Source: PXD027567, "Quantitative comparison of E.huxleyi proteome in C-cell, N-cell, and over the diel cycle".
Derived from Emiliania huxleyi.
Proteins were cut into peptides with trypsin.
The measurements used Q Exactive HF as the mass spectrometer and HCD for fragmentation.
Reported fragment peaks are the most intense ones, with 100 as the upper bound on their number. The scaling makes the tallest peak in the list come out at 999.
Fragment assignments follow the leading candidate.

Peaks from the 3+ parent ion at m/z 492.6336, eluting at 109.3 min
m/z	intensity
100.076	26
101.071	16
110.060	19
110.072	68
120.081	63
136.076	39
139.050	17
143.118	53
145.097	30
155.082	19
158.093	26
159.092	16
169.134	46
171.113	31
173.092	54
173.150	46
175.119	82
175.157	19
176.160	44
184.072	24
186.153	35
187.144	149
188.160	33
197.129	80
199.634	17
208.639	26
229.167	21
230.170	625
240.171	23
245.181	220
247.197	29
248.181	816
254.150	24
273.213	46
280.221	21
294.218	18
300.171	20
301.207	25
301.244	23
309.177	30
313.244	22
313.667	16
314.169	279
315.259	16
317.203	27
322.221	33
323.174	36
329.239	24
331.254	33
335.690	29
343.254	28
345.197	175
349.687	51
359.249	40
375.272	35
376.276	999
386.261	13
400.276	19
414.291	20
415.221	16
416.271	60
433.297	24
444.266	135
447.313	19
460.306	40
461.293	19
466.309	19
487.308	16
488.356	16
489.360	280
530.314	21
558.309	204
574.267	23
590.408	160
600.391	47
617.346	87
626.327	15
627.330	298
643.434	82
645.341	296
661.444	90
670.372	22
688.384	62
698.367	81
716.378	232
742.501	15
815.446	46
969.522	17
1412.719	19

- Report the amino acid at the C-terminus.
  K = lysine.

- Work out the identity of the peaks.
  376.28: y1; 489.36: y2; 245.18: y2^2+; 590.41: y3; 661.44: y4; 345.20: b1; 444.27: b2; 558.31: b3; 645.34: b4; 716.38: b5; 815.45: b6; 359.25: y1-NH3; 643.43: y4-H2O; 322.22: y4-H2O^2+; 742.50: y5-H2O; 627.33: b4-H2O; 698.37: b5-H2O; 969.52: b8-H2O; 317.20: a1; 530.31: a3; 617.35: a4; 688.38: a5; 143.12: internal AV-CO; 145.10: internal AT-CO; 155.08: internal AT-H2O; 171.11: internal AV; 173.09: internal AT; 230.17: tag ion

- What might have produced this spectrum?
  [+229.1629]-DVNSAVATIK[+229.1629] (confidence 99%)

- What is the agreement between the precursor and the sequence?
  Error +2.0 ppm vs. calculated m/z 492.6326.

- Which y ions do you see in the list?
  y1, y2, y3 and y4.

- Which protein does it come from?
  Tubulin alpha chain (EMIHUDRAFT_445562, R1E3P7), residues 327 to 336 (other genes whose proteins hold it: 5).